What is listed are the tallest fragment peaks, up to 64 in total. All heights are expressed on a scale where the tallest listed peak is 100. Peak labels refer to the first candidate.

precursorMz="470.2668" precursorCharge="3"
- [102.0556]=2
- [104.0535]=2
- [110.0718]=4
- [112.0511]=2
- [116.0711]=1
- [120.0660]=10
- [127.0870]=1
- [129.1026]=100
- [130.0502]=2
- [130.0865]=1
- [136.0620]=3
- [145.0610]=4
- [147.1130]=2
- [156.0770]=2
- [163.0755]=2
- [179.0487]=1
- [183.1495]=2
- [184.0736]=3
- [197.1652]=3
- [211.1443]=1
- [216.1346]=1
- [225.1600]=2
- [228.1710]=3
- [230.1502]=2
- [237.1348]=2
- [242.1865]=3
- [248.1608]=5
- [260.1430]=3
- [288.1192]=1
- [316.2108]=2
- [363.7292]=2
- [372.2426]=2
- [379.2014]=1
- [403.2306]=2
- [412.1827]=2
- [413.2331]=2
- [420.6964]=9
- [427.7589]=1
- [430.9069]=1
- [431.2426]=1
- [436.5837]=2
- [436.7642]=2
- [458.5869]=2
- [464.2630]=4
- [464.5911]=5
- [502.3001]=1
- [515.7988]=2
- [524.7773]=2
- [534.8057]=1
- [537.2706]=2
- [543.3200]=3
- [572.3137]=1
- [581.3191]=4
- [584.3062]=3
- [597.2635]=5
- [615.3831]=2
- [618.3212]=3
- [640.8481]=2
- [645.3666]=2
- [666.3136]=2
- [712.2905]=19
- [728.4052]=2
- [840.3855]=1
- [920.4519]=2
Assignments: y1 +T = 120.0660, y2 +K = 248.1608, y3 +M = 379.2014, y5 +SA = 537.2706, y6 +E = 666.3136, y11^2+ = 584.3062, y12^2+ +L = 640.8481, b2 +KL = 242.1865, b6 = 615.3831, b7^2+ +K = 372.2426, b8^2+ +E = 436.7642, b10^2+ +SA = 515.7988, b11^2+ +M = 581.3191, b12^2+ +K = 645.3666, y1-H2O = 102.0556, y2-H2O = 230.1502, y2-NH3^2+ = 116.0711, b2-NH3 = 225.1600, b7-NH3^2+ = 363.7292, b8-H2O^2+ = 427.7589, b11-H2O^2+ = 572.3137, p-H2O^3+ = 464.2630, p-NH3^3+ = 464.5911, int. ESA = 288.1192, immonium M = 104.0535
Interpretation: KLKGTSKESAMKT [0.99]
Precursor mass error: +2.1 ppm
Explained intensity: 25%
Backbone bonds with an ion: 8 of 12
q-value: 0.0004
Protein match: Acyl-CoA-binding protein (Dbi, P31786)

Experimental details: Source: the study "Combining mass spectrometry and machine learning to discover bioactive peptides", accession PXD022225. The sample is from Mus musculus. The workflow contained no protease digestion step. Frag. method: HCD.